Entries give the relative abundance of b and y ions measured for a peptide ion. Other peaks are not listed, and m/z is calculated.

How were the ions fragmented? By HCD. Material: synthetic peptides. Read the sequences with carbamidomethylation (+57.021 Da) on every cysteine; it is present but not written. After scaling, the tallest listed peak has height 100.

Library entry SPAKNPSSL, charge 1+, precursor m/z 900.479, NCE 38
185.092=100% b2
219.134=10% y2
256.129=68% b3
306.166=5% y3
384.224=33% b4
403.219=31% y4
498.267=78% b5
517.262=8% y5
595.320=4% b6

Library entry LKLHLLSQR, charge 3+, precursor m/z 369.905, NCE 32
175.119=29% y1
242.186=8% b2
246.668=4% b4^2
252.150=9% y4^2
303.178=7% y2
303.210=2% b5^2
355.270=3% b3
377.222=100% y6^2
390.210=79% y3
433.764=11% y7^2
492.329=21% b4
497.811=18% y8^2
503.294=100% y4
605.413=4% b5
616.378=82% y5
753.437=24% y6
866.521=8% y7

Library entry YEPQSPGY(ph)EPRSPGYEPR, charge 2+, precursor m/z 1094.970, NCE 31
175.119=1% y1
272.172=26% y2
293.113=2% b2
401.214=1% y3
529.773=2% y9^2
605.257=1% b5
718.352=8% y6
792.846=16% y13^2
805.384=6% y7
836.362=12% y14^2
948.917=100% y16^2
1058.538=10% y9
1131.403=3% b9
1471.589=1% b12
1584.684=5% y13
1625.663=3% b14
1917.769=3% b16

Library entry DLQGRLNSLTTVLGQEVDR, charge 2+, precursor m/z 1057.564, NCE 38
175.119=87% y1
229.118=10% b2
290.146=7% y2
357.177=7% b3
389.214=20% y3
414.198=7% b4
518.257=7% y4
570.299=13% b5
646.315=3% y5
703.337=20% y6
797.426=7% b7
816.421=20% y7
879.479=7% y16^2
884.458=7% b8
915.489=10% y8
943.508=7% y17^2
997.543=7% b9
1000.050=100% y18^2
1016.537=13% y9
1098.590=3% b10
1117.585=20% y10
1199.638=7% b11
1230.669=10% y11
1298.706=10% b12
1317.701=10% y12
1411.790=7% b13
1431.744=10% y13
1468.812=3% b14
1544.828=10% y14
1940.008=3% b18

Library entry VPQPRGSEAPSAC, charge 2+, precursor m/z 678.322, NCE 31
179.048=100% y1
197.128=6% b2
250.086=55% y2
325.187=8% b3
337.118=3% y3
426.222=3% b8^2
434.170=81% y4
461.741=8% b9^2
505.208=10% y5
510.267=4% b10^2
516.232=4% y10^2
553.783=19% b11^2
589.302=16% b12^2
628.788=50% y12^2
851.437=26% b8
922.474=81% b9
1031.458=32% y10
1106.559=17% b11
1159.516=8% y11
1177.596=33% b12

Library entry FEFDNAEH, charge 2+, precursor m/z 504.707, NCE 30
156.077=34% y1
277.118=58% b2
285.119=12% y2
356.156=10% y3
366.651=5% y6^2
470.199=19% y4
585.226=27% y5
732.295=100% y6
861.337=22% y7